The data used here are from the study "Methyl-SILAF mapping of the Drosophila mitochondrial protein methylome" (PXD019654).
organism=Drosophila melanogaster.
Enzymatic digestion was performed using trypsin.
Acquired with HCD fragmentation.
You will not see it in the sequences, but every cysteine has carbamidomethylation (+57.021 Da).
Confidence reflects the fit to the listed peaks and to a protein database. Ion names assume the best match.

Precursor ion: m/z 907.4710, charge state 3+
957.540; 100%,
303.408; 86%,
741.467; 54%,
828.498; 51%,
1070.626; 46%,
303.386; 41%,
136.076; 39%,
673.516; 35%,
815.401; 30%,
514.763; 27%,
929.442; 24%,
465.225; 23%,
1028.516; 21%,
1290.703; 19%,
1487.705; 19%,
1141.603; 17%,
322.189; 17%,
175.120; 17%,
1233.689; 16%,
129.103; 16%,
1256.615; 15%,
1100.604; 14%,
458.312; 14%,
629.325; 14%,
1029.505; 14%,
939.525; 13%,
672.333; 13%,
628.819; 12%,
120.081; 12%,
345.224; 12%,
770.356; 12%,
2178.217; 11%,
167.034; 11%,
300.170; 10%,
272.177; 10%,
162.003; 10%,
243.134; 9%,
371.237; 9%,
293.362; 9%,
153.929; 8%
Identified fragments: 957.540 -> y9; 741.467 -> y7; 828.498 -> y8; 1070.626 -> y10; 136.076 -> imm Y; 815.401 -> b7; 514.763 -> b9²⁺; 929.442 -> b8; 465.225 -> b8²⁺; 1028.516 -> b9; 1290.703 -> y12; 1487.705 -> b14; 1141.603 -> b10; 175.120 -> y1; 1233.689 -> y11; 1256.615 -> b11; 458.312 -> y4; 629.325 -> b11²⁺ M+1; 939.525 -> y9-H2O; 672.333 -> b12²⁺; 628.819 -> b11²⁺; 345.224 -> y3; 243.134 -> internal-IE; 371.237 -> y7²⁺
Likeliest peptide: RGHMYAVNVLDSSGYIESPSVILGR [99%]
Modifications: none; Molecular formula: C119H190N34O37S; Monoisotopic mass: 2719.3752 Da; Mass error: +5.9 ppm; Bonds covered: 15 of 24; Source protein: SD01848p (CPT2, Q8MQY1); Protein positions: 273-297; Protein's organism: Drosophila melanogaster; Observed mass: 2719.391 Da; Stretches of unproven order: R1-V7, P19-V21, L23-G24